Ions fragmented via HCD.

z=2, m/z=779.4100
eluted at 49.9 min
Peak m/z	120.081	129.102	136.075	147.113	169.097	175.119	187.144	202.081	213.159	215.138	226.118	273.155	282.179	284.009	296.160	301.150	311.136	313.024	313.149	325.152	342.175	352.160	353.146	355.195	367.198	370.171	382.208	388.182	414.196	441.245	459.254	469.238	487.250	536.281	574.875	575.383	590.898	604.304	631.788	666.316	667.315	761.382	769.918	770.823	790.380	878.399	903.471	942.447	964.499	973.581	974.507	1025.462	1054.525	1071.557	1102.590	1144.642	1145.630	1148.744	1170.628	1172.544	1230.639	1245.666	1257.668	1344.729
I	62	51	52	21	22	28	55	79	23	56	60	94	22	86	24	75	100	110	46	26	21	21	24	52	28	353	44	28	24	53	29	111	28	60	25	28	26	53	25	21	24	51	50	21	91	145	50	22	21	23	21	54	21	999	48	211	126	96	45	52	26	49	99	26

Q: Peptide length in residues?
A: Length: 15 residues.

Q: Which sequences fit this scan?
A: SGGVSVPALWSEVNR
Probability: 0.90

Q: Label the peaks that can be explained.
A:
y1: 175.119
y5: 604.304
y6: 790.380
y7: 903.471
y8: 974.507
y9: 1071.557
y9^2: 536.281
y10: 1170.628
y11: 1257.668
b3: 202.081
b4: 301.150
b5: 388.182
b6: 487.250
y9-17: 1054.525
b5-18: 370.171
b6-18: 469.238
a4: 273.155
a6: 459.254
int. PA: 169.097
int. PAL: 282.179
int. SVPA: 355.195

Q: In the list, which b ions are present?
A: b3, b4, b5 and b6.

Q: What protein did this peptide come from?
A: Signal recognition particle subunit SRP72 (SRP72, O76094), residues 6 to 20.